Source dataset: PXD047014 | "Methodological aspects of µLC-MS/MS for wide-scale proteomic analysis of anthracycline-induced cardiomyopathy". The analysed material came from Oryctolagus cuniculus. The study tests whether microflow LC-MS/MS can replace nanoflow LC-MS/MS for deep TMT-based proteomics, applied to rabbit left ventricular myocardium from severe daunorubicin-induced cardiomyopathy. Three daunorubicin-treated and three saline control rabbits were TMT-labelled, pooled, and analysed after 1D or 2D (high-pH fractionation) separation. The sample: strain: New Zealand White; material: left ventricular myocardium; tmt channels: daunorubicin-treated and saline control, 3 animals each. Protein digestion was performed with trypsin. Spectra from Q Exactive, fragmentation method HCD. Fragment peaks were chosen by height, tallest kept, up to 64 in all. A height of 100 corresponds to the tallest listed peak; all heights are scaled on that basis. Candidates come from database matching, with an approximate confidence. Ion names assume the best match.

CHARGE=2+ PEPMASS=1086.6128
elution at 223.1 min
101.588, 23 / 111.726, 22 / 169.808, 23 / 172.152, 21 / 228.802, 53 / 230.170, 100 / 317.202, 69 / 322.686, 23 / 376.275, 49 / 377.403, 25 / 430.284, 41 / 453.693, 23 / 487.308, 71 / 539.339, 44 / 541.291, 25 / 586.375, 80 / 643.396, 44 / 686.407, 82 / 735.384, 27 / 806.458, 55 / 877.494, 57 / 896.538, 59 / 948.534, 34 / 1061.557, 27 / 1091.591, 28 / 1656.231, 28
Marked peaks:
376.275,y1 +K[TMT6plex]
539.339,y2 +Y
686.407,y3 +F
896.538,y5 +PI
317.202,b1 +[TMT6plex]-S
430.284,b2 +L
487.308,b3 +G
586.375,b4 +V
643.396,b5 +G
806.458,b6 +Y
877.494,b7 +A
948.534,b8 +A
230.170,tag ion
Suggested sequence: [TMT6plex]-SLGVGYAAVDNPIFYK[TMT6plex] (secure)
Mods: a TMT 6/10/11-plex tag on the N-terminus and a TMT 6/10/11-plex tag on K16; Elemental formula: C97[13C]8H160N20[15N]2O27; Calculated mass: 2171.2032 Da; Mass error: +3.6 ppm; Explained intensity: 69%; Taxon: Oryctolagus cuniculus; Neutral mass: 2171.211 Da; Order not fixed by the main ion series: V9-N11, P12-I13